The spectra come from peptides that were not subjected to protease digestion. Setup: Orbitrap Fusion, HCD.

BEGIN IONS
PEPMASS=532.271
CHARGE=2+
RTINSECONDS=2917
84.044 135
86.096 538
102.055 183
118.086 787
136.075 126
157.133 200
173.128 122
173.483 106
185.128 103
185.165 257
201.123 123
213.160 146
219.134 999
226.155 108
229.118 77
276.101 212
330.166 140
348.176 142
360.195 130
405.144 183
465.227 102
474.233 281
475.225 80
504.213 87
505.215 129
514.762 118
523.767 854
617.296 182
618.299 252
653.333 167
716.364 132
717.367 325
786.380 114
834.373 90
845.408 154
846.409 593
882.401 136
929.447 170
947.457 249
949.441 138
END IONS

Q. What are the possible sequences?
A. IVM[Oxidation]QEVETV (0.99)

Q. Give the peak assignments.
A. 118.086 (y1) | 219.134 (y2) | 348.176 (y3) | 213.160 (b2) | 360.195 (b3) | 617.296 (b5) | 716.364 (b6) | 845.408 (b7) | 201.123 (y2-H2O) | 330.166 (y3-H2O) | 185.165 (a2) | 229.118 (internal EV) | 276.101 (internal M[Oxidation]Q) | 405.144 (internal M[Oxidation]QE) | 504.213 (internal VM[Oxidation]QE) | 84.044 (imm. E-H2O) | 86.096 (imm. L/I) | 102.055 (imm. E)

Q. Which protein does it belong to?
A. Cytoplasmic dynein 1 heavy chain 1 (DYNC1H1, Q14204), residues 3789 to 3797.

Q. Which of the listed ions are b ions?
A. b2, b3, b5, b6 and b7.

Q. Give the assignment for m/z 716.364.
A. m/z 716.364 is due to b6, that is, the first 6 residues (IVMQEV), charge 1+.

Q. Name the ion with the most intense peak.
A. The m/z 219.134 peak is y2, meaning the last 2 residues (TV), charge 1+.